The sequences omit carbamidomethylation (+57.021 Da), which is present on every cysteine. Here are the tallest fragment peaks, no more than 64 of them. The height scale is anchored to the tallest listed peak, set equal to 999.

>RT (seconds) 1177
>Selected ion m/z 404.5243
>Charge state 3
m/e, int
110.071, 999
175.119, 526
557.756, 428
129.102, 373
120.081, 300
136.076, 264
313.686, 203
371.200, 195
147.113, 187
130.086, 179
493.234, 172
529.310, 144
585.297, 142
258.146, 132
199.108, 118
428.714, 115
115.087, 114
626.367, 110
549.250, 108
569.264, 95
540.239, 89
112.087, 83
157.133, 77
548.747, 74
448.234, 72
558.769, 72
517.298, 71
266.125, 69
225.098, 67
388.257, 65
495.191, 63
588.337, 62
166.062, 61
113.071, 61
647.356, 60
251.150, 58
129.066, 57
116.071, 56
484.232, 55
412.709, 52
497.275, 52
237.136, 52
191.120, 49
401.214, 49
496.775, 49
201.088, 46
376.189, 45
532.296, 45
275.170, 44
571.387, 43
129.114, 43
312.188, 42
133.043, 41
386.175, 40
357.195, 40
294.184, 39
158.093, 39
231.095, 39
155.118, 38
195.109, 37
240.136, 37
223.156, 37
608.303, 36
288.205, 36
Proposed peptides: {"PEEDRHCIR": "99%"}
Modifications: only the fixed ones; Chemical formula: C48H78N18O17S; Precursor error: -0.2 ppm; Explained intensity: 43%; Bond coverage: 8 of 8; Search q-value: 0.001; Protein match: Importin-7 (IPO7, O95373); Protein positions: 84-92; Precursor neutral mass: 1210.551 Da; Cleavage: one end was not made by the enzyme
Peak assignments: 110.07 [H immonium] | 112.09 [R-NH3 immonium] | 129.11 [R immonium] | 133.04 [C(cam) immonium] | 158.09 [y(1)-NH3] | 175.12 [y(1)] | 199.11 [a(2)] | 288.21 [y(2)] | 371.20 [y(5)^2] | 428.71 [y(6)^2] | 448.23 [y(3)] | 484.23 [y(7)-H2O^2] | 493.23 [y(7)^2] | 548.75 [y(8)-H2O^2] | 557.76 [y(8)^2] | 585.30 [y(4)]

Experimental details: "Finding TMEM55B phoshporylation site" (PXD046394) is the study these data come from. organism=Homo sapiens. Experimental condition: strain: U2OS; material: cells; genotype: TMEM55B wild type-GFP expression (adenovirus); treatment: sodium arsenite; dose: 300 µM; time: 2 h; extract: GFP pull-down, gel band, chymotrypsin digest. Mass spectrometer: Orbitrap Fusion Lumos. Fragmentation method: HCD.